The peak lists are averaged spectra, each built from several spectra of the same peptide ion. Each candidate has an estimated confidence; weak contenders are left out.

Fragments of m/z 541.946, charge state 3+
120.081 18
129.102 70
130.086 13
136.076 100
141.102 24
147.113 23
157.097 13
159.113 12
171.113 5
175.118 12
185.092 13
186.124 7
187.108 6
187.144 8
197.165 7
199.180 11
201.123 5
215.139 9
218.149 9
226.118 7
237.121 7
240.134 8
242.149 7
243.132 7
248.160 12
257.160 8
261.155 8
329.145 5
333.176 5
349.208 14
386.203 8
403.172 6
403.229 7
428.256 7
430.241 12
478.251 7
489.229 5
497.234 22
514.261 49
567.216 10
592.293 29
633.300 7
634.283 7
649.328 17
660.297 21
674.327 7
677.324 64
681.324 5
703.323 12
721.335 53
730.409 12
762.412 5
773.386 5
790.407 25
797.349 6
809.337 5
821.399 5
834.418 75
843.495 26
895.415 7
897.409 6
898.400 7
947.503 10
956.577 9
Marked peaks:
147.113 → y1 +K
248.160 → y2 +T
349.208 → y3 +T
478.251 → y4 +E
592.293 → y5 +N
721.335 → y6 +E
834.418 → y7 +L
947.503 → y8 +L
186.124 → b1 +(cam)-K
257.160 → b2 +A
386.203 → b3 +E
514.261 → b4 +Q
677.324 → b5 +Y
790.407 → b6 +L
129.102 → y1-H2O
130.086 → y1-NH3
703.323 → y6-H2O
240.134 → b2-NH3
120.081 → b2-H2O 2+
185.092 → b3-NH3 2+
497.234 → b4-NH3
660.297 → b5-NH3
773.386 → b6-NH3
649.328 → a5
762.412 → a6
215.139 → internal LE-CO
243.132 → internal LE
329.145 → internal AEQ
136.076 → imm Y
Best candidate: (cam)-KAEQYLLENETTK (95%)
Calculated monoisotopic mass: 1622.8152 Da
Share of listed intensity explained: 70%
Backbone bonds with an ion: 12 of 12

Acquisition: The biological material was derived from Escherichia coli. Fragmented using HCD.